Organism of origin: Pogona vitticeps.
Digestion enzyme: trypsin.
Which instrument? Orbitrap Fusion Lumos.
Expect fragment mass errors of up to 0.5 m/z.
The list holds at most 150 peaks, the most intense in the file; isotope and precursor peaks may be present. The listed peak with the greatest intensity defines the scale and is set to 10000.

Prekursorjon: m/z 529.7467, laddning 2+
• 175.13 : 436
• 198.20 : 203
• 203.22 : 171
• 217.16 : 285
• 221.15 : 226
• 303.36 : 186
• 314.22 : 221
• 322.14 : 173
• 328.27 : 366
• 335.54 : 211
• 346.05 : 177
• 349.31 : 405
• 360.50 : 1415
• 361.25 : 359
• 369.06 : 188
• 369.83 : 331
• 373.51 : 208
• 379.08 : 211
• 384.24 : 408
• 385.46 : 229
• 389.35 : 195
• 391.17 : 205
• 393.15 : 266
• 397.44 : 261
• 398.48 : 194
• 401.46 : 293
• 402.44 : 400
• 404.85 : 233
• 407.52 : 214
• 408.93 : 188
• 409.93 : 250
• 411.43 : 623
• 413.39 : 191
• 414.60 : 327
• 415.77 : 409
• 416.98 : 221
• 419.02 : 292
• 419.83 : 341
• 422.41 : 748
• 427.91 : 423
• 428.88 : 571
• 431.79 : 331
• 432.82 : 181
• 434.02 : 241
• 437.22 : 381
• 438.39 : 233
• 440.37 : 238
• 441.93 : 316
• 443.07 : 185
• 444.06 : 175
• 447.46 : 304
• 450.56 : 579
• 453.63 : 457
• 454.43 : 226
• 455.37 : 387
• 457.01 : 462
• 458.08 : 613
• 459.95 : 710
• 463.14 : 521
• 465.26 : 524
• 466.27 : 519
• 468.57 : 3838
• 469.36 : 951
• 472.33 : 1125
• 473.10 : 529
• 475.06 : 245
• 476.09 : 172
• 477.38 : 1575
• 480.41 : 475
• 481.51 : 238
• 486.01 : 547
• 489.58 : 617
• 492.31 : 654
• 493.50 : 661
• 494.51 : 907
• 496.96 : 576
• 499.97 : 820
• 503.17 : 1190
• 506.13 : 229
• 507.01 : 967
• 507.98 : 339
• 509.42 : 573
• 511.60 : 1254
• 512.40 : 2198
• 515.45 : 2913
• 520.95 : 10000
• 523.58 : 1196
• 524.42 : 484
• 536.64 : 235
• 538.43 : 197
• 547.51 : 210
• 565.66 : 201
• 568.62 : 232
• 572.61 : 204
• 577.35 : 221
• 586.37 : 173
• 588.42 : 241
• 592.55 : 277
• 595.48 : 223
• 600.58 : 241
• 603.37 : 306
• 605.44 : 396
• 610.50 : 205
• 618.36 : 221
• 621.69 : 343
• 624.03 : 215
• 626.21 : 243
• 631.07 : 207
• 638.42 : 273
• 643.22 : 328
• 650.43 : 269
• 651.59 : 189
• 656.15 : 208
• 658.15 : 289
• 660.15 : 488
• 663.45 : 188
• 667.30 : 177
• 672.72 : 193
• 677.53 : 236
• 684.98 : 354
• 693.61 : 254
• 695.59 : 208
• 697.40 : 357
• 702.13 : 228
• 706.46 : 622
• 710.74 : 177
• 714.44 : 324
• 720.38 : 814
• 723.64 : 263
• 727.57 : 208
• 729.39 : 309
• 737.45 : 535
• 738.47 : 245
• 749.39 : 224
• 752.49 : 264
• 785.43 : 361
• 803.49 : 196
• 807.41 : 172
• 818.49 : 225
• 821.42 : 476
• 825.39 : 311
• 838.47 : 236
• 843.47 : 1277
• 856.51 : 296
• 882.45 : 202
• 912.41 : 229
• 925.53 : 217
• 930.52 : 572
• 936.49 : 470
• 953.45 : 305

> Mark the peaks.
221.15 y2 +DS, 843.47 y7, 737.45 b6, 838.47 b7 +T, 953.45 b8 +D, 477.38 b8++, 720.38 b6-NH3, 520.95 precursor-H2O++, 738.47 b6 isotope

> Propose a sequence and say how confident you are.
1. QSHRIDTDS - high